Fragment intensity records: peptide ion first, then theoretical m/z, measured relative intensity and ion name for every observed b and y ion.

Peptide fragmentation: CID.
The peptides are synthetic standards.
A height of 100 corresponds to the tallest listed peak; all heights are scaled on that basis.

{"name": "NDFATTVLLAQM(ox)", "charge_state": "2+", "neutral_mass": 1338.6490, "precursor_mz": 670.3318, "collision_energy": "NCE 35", "peak_list": [[591.317,100.00,"y5"],[975.515,53.61,"b9"],[749.346,50.73,"b7"],[478.233,46.39,"y4"],[365.149,40.58,"y3"],[862.430,40.58,"b8"],[791.433,31.88,"y7"],[1046.552,26.10,"b10"],[549.230,21.74,"b5"],[1174.610,18.84,"b11"],[892.481,17.40,"y8"],[690.385,15.94,"y6"],[294.112,14.49,"y2"],[650.278,11.60,"b6"],[448.183,8.70,"b4"],[377.146,7.24,"b3"],[963.518,5.80,"y9"]]}

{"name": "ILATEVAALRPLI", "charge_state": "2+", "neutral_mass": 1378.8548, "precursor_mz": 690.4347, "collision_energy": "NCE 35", "peak_list": [[1038.631,100.00,"b10"],[498.340,47.00,"y4"],[342.239,40.99,"y3"],[882.529,29.00,"b9"],[611.424,13.00,"y5"],[753.498,12.00,"y7"],[769.445,11.00,"b8"],[682.461,9.00,"y6"],[519.819,7.00,"b10(2+)"],[852.567,7.00,"y8"],[624.887,5.00,"b12(2+)"],[627.371,5.00,"b6"],[1153.694,3.00,"y11"],[528.303,2.00,"b5"],[568.345,2.00,"b11(2+)"],[981.609,2.00,"y9"],[1082.657,2.00,"y10"],[245.186,1.00,"y2"],[698.408,1.00,"b7"]]}

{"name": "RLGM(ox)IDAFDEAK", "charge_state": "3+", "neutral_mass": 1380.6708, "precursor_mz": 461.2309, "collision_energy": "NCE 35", "peak_list": [[680.325,100.00,"y6"],[609.288,95.02,"y5"],[351.684,93.02,"b6(2+)"],[387.202,83.98,"b7(2+)"],[474.249,75.98,"b4"],[795.352,28.00,"y7"],[587.333,25.00,"b5"],[218.150,22.00,"y2"],[340.666,21.00,"y6(2+)"],[398.180,20.00,"y7(2+)"],[702.360,20.00,"b6"],[305.148,18.01,"y5(2+)"],[294.170,13.00,"b5(2+)"],[347.193,13.00,"y3"],[773.397,13.00,"b7"],[237.628,11.00,"b4(2+)"],[327.214,9.00,"b3"],[582.771,9.00,"b10(2+)"],[270.192,7.00,"b2"],[618.290,7.00,"b11(2+)"],[147.113,6.00,"y1"],[454.722,5.00,"y8(2+)"],[462.219,4.00,"y4"],[908.436,3.00,"y8"],[518.250,2.00,"b9(2+)"],[528.239,1.00,"y9(2+)"],[556.750,1.00,"y10(2+)"]]}

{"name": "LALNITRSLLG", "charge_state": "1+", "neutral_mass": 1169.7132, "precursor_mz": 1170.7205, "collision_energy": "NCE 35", "peak_list": [[1095.688,100.00,"b10"],[782.488,71.00,"b7"],[982.604,36.01,"b9"],[869.520,22.00,"b8"],[759.472,20.00,"y7"],[412.255,15.00,"b4"],[525.340,12.00,"b5"],[873.515,12.00,"y8"],[986.599,12.00,"y9"],[646.388,11.00,"y6"],[545.341,10.00,"y5"],[626.387,6.00,"b6"],[1057.636,6.00,"y10"]]}

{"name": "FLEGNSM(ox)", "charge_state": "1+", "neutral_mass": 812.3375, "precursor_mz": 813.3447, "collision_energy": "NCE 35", "peak_list": [[648.299,100.00,"b6"],[553.192,97.02,"y5"],[561.267,64.01,"b5"],[424.150,46.00,"y4"],[253.085,17.00,"y2"],[390.202,15.00,"b3"],[666.276,14.00,"y6"],[367.128,12.00,"y3"],[261.160,6.00,"b2"],[447.224,6.00,"b4"]]}

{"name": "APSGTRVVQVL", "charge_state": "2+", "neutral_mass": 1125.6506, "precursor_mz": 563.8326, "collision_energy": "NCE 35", "peak_list": [[498.285,100.00,"b10(2+)"],[448.751,32.01,"b9(2+)"],[896.495,27.00,"b9"],[768.436,22.00,"b8"],[528.314,15.00,"y10(2+)"],[231.170,10.00,"y2"],[359.229,7.00,"y3"],[669.368,6.00,"b7"],[958.568,6.00,"y9"],[414.198,4.00,"b5"],[995.563,3.00,"b10"],[458.297,2.00,"y4"],[570.299,2.00,"b6"],[871.536,2.00,"y8"],[479.788,1.00,"y9(2+)"],[713.467,1.00,"y6"],[814.515,1.00,"y7"]]}

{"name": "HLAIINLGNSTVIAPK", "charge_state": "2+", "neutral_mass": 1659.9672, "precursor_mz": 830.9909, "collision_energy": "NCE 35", "peak_list": [[715.435,100.00,"y7"],[709.412,96.88,"b14(2+)"],[775.482,67.19,"b7"],[1226.710,64.06,"y12"],[1410.832,64.06,"y14"],[886.499,60.94,"y9"],[1417.816,59.38,"b14"],[1113.626,54.69,"y11"],[1346.779,40.62,"b13"],[1339.794,29.69,"y13"],[548.355,28.12,"b5"],[757.938,28.12,"b15(2+)"],[435.271,26.56,"b4"],[315.203,25.00,"y3"],[999.583,23.44,"y10"],[662.398,21.88,"b6"],[428.287,18.75,"y4"],[1233.695,15.62,"b12"],[946.547,14.06,"b9"],[1514.869,14.06,"b15"],[251.150,12.50,"b2"],[527.355,12.50,"y5"],[673.893,12.50,"b13(2+)"],[705.919,12.50,"y14(2+)"],[244.166,10.94,"y2"],[443.753,10.94,"y9(2+)"],[628.403,10.94,"y6"],[1033.579,10.94,"b10"],[322.187,9.38,"b3"],[416.756,9.38,"b8(2+)"],[557.317,9.38,"y11(2+)"],[567.817,9.38,"b11(2+)"],[617.351,9.38,"b12(2+)"],[500.295,7.81,"y10(2+)"],[517.293,7.81,"b10(2+)"],[613.859,7.81,"y12(2+)"],[670.401,7.81,"y13(2+)"],[1134.627,7.81,"b11"],[415.243,6.25,"y8(2+)"],[762.461,6.25,"y15(2+)"],[473.777,4.69,"b9(2+)"],[1523.916,4.69,"y15"]]}

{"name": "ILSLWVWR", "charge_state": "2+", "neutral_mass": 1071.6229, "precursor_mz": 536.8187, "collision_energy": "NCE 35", "peak_list": [[846.462,100.00,"y6"],[646.346,37.01,"y4"],[227.175,21.00,"b2"],[460.267,16.00,"y3"],[361.198,13.00,"y2"],[759.430,10.00,"y5"],[314.207,7.00,"b3"],[613.371,7.00,"b5"],[712.439,7.00,"b6"],[427.292,5.00,"b4"],[959.546,4.00,"y7"],[480.277,3.00,"y7(2+)"],[175.119,2.00,"y1"],[423.735,2.00,"y6(2+)"],[898.519,2.00,"b7"]]}

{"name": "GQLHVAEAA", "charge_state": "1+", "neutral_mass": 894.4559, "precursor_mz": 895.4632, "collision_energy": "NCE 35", "peak_list": [[806.416,100.00,"b8"],[735.378,60.01,"b7"],[535.299,43.99,"b5"],[606.336,23.00,"b6"],[597.299,11.00,"y6"],[436.230,9.00,"b4"],[710.383,4.00,"y7"]]}